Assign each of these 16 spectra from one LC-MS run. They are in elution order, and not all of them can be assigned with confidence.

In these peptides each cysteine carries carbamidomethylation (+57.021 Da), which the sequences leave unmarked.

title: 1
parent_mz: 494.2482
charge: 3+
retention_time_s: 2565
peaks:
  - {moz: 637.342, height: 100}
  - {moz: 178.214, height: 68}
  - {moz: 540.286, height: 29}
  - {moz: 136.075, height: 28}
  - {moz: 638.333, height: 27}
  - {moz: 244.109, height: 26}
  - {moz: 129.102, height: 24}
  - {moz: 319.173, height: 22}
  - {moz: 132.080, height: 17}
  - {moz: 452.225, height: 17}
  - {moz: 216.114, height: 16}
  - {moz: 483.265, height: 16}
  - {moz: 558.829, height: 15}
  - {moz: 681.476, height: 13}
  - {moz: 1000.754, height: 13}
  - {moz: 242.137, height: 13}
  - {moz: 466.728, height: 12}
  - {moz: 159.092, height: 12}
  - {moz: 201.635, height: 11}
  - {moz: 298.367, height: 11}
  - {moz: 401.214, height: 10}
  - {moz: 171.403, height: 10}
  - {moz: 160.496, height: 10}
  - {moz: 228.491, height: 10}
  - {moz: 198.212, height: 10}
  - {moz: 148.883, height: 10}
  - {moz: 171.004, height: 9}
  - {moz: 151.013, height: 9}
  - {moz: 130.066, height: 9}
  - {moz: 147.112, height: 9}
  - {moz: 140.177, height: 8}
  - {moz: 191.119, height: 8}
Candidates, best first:
1. GWTGK[GG]EAPGPNPR: highly likely
Modifications: a diglycine remnant of ubiquitin on K5
Precursor mass error: +0.6 ppm
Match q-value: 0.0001
Species: Homo sapiens
Neutral mass: 1479.723 Da
Residues the ladder does not order: G1-W2, T3-A7, P10-R13
Annotated peaks: 483.265 (y4), 242.137 (y4++), 540.286 (y5), 637.342 (y6), 319.173 (y6++), 244.109 (b2), 216.114 (a2), 401.214 (internal TGK[GG]), 159.092 (imm(W))

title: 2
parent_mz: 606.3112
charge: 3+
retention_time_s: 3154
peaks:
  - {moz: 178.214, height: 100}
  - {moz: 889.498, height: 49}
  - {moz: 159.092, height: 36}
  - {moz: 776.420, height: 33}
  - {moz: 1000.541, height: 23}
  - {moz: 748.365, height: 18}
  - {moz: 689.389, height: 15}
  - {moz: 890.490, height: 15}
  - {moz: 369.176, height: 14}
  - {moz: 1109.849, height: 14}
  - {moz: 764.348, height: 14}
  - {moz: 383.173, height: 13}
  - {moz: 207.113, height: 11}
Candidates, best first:
1. EK[GG]NQWQLSADDLKK: about even
Neutral mass: 1815.912 Da
Annotated peaks: 689.389 (y6), 776.420 (y7), 889.498 (y8), 1000.541 (y9-NH3), 159.092 (imm(W))

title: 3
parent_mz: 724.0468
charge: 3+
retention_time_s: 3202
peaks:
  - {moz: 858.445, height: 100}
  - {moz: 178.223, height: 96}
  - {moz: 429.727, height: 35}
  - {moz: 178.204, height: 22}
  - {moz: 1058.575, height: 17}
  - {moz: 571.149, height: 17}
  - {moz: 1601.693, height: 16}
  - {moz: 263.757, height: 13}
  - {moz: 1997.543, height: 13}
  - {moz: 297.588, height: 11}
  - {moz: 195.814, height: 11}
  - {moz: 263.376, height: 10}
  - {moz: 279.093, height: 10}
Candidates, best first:
1. EFKEHIAASVSIPSEK[GG]QR: about even
Neutral mass: 2169.119 Da
Annotated peaks: 858.445 (y6), 429.727 (y6++), 1058.575 (y8)

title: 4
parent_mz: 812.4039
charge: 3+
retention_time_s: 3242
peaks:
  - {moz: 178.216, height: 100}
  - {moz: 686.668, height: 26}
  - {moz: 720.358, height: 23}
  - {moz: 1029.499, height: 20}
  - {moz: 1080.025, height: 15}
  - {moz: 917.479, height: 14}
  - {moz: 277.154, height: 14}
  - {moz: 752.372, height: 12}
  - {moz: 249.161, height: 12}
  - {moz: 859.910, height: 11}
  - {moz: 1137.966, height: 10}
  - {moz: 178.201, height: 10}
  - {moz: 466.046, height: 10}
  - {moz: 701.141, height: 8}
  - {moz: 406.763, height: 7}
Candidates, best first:
1. YLTPK[GG]SQFGSASHSEAVQEVR: highly likely
Modifications: a diglycine remnant of ubiquitin on K5
Precursor mass error: +0.9 ppm
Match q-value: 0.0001
Species: Homo sapiens
Neutral mass: 2434.190 Da
Residues the ladder does not order: Y1-L2, P4-K5, S6-Q7, F8-H13, S14-R21
Annotated peaks: 917.479 (y8), 752.372 (y14++), 859.910 (y16++), 1029.499 (y18++), 686.668 (y18+++), 1080.025 (y19++), 720.358 (y19+++), 277.154 (b2), 249.161 (a2)

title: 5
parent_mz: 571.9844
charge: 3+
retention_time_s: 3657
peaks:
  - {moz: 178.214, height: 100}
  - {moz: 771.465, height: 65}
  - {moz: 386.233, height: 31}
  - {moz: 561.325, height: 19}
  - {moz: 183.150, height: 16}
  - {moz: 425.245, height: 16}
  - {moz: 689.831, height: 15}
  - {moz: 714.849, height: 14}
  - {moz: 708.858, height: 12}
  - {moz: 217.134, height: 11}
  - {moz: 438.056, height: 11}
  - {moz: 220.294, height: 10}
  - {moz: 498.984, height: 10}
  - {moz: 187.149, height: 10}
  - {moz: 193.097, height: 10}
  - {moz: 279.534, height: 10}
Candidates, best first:
1. SGQIK[GG]SEVPLVDVTK: about even
Neutral mass: 1712.931 Da
Annotated peaks: 561.325 (y5), 771.465 (y7), 386.233 (y7++)

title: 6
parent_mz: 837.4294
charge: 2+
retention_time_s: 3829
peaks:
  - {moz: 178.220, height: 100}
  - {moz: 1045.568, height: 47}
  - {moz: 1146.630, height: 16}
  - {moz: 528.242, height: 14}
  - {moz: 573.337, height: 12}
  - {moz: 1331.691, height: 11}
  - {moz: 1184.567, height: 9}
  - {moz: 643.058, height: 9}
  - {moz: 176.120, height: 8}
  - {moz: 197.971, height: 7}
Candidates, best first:
1. [Acetyl]-ATGANATPLDFPSK[GG]K: highly likely
Modifications: acetylation on the N-terminus and a diglycine remnant of ubiquitin on K14
Precursor mass error: +1.3 ppm
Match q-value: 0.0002
Species: Homo sapiens
Neutral mass: 1672.844 Da
Residues the ladder does not order: A1-A4, N5-A6, P8-F11, P12-K15
Annotated peaks: 573.337 (y4), 1045.568 (y8), 1331.691 (y11), 528.242 (b6)

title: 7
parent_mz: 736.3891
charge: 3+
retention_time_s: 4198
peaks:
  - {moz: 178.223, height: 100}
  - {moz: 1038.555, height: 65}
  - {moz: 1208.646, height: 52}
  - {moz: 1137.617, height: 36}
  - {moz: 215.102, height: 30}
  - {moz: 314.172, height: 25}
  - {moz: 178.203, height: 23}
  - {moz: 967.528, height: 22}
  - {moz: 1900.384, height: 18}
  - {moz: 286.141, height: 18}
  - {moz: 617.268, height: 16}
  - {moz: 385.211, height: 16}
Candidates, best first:
1. VDVAVNCAGIAVASK[GG]TYNLK: highly likely
Modifications: a diglycine remnant of ubiquitin on K15
Precursor mass error: +1.8 ppm
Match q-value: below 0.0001
Species: Homo sapiens
Neutral mass: 2206.145 Da
Residues the ladder does not order: V1-D2, V5-I10, S14-K20
Annotated peaks: 967.528 (y7), 1038.555 (y8), 1137.617 (y9), 1208.646 (y10), 215.102 (b2), 314.172 (b3), 385.211 (b4), 286.141 (internal DVA)

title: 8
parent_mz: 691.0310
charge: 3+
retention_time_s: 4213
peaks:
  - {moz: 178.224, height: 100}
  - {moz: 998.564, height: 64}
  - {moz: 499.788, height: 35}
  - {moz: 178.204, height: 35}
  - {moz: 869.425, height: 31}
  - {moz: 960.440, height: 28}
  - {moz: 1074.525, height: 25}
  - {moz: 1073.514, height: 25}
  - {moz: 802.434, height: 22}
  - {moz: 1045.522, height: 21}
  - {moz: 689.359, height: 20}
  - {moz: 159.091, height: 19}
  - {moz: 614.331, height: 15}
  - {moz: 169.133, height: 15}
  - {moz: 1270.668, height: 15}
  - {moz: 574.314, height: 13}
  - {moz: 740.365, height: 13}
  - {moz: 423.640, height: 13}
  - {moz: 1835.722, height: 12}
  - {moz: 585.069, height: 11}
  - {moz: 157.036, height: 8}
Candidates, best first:
1. RNTLEWCLPVIDAK[GG]NK: more likely than not
2. RNTLEWCLPVIDAKNK[GG]: less likely
The site of the modification is ambiguous.
Species: Homo sapiens
Neutral mass: 2070.071 Da
Annotated peaks (first sequence): 689.359 (y5), 802.434 (y6), 998.564 (y8), 499.788 (y8++), 614.331 (b5), 960.440 (b7), 1073.514 (b8), 740.365 (b12-H2O++), 1045.522 (a8), 159.091 (imm(W)), 1074.525 (b8 isotope)

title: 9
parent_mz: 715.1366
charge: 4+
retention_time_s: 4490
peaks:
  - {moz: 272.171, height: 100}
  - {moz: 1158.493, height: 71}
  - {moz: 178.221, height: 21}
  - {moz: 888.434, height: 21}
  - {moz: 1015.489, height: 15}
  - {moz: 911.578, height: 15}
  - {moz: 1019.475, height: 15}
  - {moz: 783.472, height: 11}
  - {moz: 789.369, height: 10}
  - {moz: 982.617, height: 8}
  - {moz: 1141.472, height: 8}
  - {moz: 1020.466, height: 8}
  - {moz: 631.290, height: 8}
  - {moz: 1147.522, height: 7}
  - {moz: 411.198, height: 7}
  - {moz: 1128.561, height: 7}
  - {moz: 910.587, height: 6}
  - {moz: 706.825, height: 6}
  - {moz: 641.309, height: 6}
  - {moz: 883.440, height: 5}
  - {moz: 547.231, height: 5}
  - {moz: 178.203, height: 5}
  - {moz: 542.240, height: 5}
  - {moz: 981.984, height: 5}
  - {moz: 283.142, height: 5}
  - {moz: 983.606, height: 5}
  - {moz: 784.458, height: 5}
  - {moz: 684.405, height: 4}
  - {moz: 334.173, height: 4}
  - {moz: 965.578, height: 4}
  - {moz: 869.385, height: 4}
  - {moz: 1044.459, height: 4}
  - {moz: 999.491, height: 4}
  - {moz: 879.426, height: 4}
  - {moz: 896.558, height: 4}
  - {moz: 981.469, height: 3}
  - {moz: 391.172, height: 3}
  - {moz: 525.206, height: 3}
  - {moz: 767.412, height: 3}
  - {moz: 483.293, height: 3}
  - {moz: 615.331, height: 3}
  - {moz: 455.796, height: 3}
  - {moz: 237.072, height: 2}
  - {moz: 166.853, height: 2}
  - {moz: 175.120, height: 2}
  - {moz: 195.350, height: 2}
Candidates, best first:
1. KGLINTGVLSVGADQYLLPK[GG]DYHNK: about even
2. KGLINTGVLSVGADQYLLPKDYHNK[GG]: about even
The site of the modification is ambiguous.
Species: Homo sapiens
Neutral mass: 2856.517 Da
Annotated peaks (first sequence): 1015.489 (y7), 1128.561 (y8), 888.434 (y14++), 684.405 (b7), 783.472 (b8), 896.558 (b9), 983.606 (b10), 879.426 (y14-H2O++), 965.578 (b10-H2O), 483.293 (b10-H2O++)

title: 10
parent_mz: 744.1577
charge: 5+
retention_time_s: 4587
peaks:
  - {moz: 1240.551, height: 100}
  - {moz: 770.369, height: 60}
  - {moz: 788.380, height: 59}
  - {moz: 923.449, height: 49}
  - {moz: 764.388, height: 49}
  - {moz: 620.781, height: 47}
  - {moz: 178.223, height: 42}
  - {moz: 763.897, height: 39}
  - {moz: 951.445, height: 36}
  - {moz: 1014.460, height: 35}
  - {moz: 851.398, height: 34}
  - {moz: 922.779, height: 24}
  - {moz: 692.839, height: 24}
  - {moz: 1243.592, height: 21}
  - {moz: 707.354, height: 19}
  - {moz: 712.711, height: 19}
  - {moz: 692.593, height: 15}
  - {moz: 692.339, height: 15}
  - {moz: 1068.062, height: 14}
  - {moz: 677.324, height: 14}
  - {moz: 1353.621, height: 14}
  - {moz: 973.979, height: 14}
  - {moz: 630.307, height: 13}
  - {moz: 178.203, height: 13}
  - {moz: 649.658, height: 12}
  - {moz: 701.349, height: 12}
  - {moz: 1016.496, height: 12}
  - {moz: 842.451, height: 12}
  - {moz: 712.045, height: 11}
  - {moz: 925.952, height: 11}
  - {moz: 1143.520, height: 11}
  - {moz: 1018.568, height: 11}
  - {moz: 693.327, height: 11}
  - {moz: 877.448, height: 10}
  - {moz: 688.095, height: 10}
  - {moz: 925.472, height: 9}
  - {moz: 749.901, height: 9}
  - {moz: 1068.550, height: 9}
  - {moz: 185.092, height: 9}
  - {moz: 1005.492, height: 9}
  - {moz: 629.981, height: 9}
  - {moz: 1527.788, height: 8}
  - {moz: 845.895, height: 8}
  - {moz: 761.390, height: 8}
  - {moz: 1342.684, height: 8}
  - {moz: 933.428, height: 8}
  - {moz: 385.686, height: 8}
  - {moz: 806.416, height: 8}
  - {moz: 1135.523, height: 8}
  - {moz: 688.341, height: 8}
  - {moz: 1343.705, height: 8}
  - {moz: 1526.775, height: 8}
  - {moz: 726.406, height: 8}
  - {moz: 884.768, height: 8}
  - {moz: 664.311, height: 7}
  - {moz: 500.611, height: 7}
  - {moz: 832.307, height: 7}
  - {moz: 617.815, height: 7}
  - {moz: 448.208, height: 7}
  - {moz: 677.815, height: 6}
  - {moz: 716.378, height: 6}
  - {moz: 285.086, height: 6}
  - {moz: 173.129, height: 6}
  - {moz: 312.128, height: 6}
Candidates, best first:
1. KVDATDASYPSVNTCVHYLK[GG]LPEYSSEEIMR: highly likely
Modifications: a diglycine remnant of ubiquitin on K20
Precursor mass error: +0.6 ppm
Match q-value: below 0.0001
Species: Homo sapiens
Neutral mass: 3715.752 Da
Residues the ladder does not order: K1-D6, P10-S11, V12-K20, E27-R31
Annotated peaks: 677.324 (y5), 851.398 (y7), 1014.460 (y8), 1143.520 (y9), 1240.551 (y10), 620.781 (y10++), 1353.621 (y11), 922.779 (y22+++), 630.307 (b6), 701.349 (b7), 788.380 (b8), 951.445 (b9), 1135.523 (b11), 770.369 (b8-H2O), 385.686 (b8-H2O++), 933.428 (b9-H2O), 845.895 (b16-H2O++), 923.449 (a9), 185.092 (internal PS)

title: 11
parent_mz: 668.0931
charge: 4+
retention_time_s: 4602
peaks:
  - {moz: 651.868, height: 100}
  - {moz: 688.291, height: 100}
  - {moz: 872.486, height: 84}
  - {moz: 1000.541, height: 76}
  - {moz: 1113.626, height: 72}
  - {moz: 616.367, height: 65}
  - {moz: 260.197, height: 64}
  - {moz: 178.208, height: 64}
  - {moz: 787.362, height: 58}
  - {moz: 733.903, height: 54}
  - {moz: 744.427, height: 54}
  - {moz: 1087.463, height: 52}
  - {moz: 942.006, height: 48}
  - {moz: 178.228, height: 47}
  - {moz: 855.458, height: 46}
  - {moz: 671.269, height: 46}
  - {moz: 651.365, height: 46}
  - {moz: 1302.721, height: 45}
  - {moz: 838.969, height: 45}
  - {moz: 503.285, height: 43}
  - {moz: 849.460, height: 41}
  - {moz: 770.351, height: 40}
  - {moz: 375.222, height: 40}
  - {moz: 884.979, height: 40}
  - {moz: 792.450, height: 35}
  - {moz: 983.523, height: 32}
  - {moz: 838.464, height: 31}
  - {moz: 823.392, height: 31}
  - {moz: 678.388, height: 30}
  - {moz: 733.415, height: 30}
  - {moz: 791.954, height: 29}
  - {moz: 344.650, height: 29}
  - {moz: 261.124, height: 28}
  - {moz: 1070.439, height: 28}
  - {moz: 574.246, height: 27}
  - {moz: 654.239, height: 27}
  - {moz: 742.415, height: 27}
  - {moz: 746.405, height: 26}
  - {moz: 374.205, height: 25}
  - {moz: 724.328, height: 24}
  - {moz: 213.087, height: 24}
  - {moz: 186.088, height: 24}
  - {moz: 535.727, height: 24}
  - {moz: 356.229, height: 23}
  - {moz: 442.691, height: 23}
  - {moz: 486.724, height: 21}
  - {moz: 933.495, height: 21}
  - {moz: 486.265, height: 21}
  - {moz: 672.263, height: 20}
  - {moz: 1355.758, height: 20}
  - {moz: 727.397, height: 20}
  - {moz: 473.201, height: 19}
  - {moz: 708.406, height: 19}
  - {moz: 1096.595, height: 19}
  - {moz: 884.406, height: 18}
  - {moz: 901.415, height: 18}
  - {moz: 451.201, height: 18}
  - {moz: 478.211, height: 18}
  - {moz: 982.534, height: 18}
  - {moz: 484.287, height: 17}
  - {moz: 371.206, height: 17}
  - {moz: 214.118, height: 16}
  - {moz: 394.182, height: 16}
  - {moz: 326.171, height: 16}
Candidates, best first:
1. DKDNTNVNADVQK[GG]LQQQLQDIK: almost certain
Modifications: a diglycine remnant of ubiquitin on K13
Precursor mass error: +0.6 ppm
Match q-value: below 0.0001
Species: Homo sapiens
Neutral mass: 2668.343 Da
Residues the ladder does not order: D1-N4, I21-K22
Annotated peaks: 260.197 (y2), 375.222 (y3), 503.285 (y4), 616.367 (y5), 744.427 (y6), 872.486 (y7), 1000.541 (y8), 1113.626 (y9), 1355.758 (y10), 678.388 (y10++), 742.415 (y11++), 791.954 (y12++), 849.460 (y13++), 884.979 (y14++), 942.006 (y15++), 473.201 (b4), 574.246 (b5), 688.291 (b6), 344.650 (b6++), 787.362 (b7), 394.182 (b7++), 901.415 (b8), 451.201 (b8++), 486.724 (b9++), 1087.463 (b10), 486.265 (y4-NH3), 727.397 (y6-NH3), 855.458 (y7-NH3), 982.534 (y8-H2O), 983.523 (y8-NH3), 1096.595 (y9-NH3), 733.415 (y11-H2O++), 733.903 (y11-NH3++), 933.495 (y15-NH3++), 671.269 (b6-NH3), 442.691 (b8-NH3++), 478.211 (b9-NH3++), 1070.439 (b10-NH3), 535.727 (b10-NH3++), 770.351 (b13-NH3++), 186.088 (internal NA), 214.118 (internal NV), 356.229 (internal K[GG]L), 371.206 (internal QK[GG]), 484.287 (internal QK[GG]L), 792.450 (y12++ isotope)

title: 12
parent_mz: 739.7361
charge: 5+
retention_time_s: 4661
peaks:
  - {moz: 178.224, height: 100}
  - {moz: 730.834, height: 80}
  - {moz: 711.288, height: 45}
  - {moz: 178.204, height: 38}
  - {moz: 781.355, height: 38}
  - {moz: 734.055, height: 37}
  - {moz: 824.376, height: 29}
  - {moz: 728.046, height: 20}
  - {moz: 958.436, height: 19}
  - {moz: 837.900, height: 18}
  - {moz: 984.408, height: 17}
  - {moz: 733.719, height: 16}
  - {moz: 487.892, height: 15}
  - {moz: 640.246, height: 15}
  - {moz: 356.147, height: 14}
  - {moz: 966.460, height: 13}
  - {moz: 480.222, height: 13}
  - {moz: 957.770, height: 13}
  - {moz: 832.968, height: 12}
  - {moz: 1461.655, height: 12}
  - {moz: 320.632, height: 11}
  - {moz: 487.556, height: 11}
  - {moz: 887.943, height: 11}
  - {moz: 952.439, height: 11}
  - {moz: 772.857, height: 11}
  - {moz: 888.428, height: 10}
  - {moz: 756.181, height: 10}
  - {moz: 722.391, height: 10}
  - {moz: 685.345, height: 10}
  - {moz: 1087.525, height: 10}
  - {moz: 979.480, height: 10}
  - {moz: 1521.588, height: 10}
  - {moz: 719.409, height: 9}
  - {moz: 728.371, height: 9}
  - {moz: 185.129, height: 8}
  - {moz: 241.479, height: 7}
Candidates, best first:
1. HNDICAICYQDMK[GG]SAVITPCSHFFHAGCLK: highly likely
Modifications: a diglycine remnant of ubiquitin on K13
Precursor mass error: +0.9 ppm
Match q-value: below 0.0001
Species: Homo sapiens
Neutral mass: 3693.644 Da
Residues the ladder does not order: H1-I4, Y9-M12, S14-V16, P19-H22, H25-K30
Annotated peaks: 685.345 (y6), 979.480 (y8), 730.834 (y12++), 487.556 (y12+++), 781.355 (y13++), 837.900 (y14++), 966.460 (y17++), 1087.525 (y18++), 957.770 (y23+++), 480.222 (b4), 640.246 (b5), 320.632 (b5++), 711.288 (b6), 356.147 (b6++), 824.376 (b7), 984.408 (b8), 1521.588 (b12), 772.857 (y13-NH3++), 185.129 (internal AI), 487.892 (y12+++ isotope)

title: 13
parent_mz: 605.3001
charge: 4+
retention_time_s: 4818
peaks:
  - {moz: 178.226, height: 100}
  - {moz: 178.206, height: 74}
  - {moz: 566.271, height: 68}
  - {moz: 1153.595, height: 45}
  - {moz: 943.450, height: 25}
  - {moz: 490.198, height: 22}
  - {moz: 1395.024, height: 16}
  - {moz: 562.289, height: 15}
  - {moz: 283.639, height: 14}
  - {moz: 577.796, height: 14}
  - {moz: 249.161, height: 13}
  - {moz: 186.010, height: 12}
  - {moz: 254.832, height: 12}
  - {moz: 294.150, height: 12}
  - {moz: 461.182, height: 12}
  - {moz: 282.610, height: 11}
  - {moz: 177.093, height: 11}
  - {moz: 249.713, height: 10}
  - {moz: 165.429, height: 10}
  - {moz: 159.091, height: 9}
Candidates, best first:
1. HVNTNPLCDLTPIFK[GG]DYEK: about even
2. HVNTNPLCDLTPIFKDYEK[GG]: less likely
The site of the modification is ambiguous.
Neutral mass: 2417.171 Da
Annotated peaks (first sequence): 943.450 (y6), 1153.595 (y8), 566.271 (b5), 283.639 (b5++), 490.198 (internal CDLT)

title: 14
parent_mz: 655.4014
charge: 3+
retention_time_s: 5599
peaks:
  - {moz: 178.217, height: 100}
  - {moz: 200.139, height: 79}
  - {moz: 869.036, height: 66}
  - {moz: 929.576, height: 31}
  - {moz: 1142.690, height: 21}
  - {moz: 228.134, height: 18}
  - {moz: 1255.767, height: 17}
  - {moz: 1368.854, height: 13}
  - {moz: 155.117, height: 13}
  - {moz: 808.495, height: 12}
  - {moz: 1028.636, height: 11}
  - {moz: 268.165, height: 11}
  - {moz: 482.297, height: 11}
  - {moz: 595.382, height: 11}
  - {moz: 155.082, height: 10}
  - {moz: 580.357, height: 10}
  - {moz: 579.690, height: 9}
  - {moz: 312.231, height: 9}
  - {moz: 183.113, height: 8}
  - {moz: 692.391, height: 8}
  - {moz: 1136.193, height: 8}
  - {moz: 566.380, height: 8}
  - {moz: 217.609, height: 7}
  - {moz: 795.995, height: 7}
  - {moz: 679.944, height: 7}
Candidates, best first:
1. NIPGITLLNVSK[GG]LNILK: more likely than not
2. NIPGITLLNVSKLNILK[GG]: less likely
The site of the modification is ambiguous.
Species: Homo sapiens
Neutral mass: 1963.182 Da
Annotated peaks (first sequence): 929.576 (y7), 1028.636 (y8), 1142.690 (y9), 1255.767 (y10), 1368.854 (y11), 869.036 (y15++), 579.690 (y15+++), 228.134 (b2), 692.391 (b7-NH3), 200.139 (a2), 155.082 (internal PG), 268.165 (internal IPG), 482.297 (internal PGITL), 595.382 (internal PGITLL)

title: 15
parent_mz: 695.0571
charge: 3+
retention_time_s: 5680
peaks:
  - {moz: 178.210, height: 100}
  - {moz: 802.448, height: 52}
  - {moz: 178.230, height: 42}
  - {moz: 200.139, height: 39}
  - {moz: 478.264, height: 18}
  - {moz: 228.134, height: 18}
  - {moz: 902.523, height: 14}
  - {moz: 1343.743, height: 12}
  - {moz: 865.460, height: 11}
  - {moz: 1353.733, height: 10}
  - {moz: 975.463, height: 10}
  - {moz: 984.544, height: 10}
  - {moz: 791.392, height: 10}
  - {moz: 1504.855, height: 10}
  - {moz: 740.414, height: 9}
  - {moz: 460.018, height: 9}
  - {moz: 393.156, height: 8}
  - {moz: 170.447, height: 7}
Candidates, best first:
1. NINIGDISIK[GG]VPNLPSFK: about even
Neutral mass: 2082.149 Da
Annotated peaks: 478.264 (y4), 802.448 (y7), 1343.743 (y11), 228.134 (b2), 200.139 (a2)

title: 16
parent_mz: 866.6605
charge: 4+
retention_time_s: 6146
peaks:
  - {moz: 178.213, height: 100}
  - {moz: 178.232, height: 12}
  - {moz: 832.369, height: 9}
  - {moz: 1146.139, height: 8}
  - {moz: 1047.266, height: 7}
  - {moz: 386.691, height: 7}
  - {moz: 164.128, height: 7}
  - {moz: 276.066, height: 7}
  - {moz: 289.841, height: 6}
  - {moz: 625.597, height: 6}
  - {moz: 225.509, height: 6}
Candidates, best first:
1. DCTVEMPILK[GG]DLATVAFCDAQSTQEIHEK: about even
Neutral mass: 3462.613 Da
Annotated peaks: 832.369 (y14++), 276.066 (b2)

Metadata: Sample: Homo sapiens. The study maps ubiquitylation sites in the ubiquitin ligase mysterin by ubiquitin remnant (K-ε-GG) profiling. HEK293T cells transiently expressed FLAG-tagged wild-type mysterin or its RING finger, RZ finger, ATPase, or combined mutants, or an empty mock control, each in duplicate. Sample conditions: strain: HEK293T; material: cells; extract: K-ε-GG ubiquitin remnant peptide enrichment. enzyme=trypsin. Fragmentation was carried out by HCD, with Orbitrap Fusion Lumos as the instrument.